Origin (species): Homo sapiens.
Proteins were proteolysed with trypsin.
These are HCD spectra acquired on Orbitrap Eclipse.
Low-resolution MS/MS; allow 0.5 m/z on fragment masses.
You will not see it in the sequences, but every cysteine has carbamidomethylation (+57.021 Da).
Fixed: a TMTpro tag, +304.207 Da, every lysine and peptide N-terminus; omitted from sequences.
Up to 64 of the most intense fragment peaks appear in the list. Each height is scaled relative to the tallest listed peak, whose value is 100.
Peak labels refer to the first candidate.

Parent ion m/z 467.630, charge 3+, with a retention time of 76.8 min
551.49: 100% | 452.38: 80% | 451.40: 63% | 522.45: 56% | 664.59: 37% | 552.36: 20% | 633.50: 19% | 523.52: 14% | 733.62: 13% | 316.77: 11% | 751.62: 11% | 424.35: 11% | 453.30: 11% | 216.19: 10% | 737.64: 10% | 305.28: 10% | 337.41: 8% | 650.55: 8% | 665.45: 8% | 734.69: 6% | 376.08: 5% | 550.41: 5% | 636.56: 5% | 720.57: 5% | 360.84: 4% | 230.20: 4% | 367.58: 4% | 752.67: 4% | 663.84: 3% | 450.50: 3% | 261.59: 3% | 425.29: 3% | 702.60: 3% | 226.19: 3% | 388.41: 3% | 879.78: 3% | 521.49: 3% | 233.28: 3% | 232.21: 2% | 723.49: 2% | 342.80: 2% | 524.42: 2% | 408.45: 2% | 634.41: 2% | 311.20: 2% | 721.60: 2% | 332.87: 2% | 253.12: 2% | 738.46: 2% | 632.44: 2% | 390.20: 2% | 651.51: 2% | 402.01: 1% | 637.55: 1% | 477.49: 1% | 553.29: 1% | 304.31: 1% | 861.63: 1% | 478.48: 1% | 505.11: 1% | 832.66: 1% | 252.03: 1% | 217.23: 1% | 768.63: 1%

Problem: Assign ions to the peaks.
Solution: y1 at 451.40, y2 at 522.45, y3 at 650.55, y4 at 737.64, b1 at 452.38, b2 at 551.49, b3 at 664.59, b4 at 751.62, b5 at 879.78, y3-NH3 at 633.50, y4-NH3 at 720.57, b4-H2O at 733.62, a1 at 424.35, a3 at 636.56, b1 isotope at 453.30, b2 isotope at 552.36, y3-NH3 isotope at 634.41, y3 isotope at 651.51, b3 isotope at 665.45, y4-NH3 isotope at 721.60, b4-H2O isotope at 734.69, y4 isotope at 738.46, b4 isotope at 752.67

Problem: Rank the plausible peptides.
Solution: FVLSQAK [high, 99%]

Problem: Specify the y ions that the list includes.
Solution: y1, y2, y3 and y4.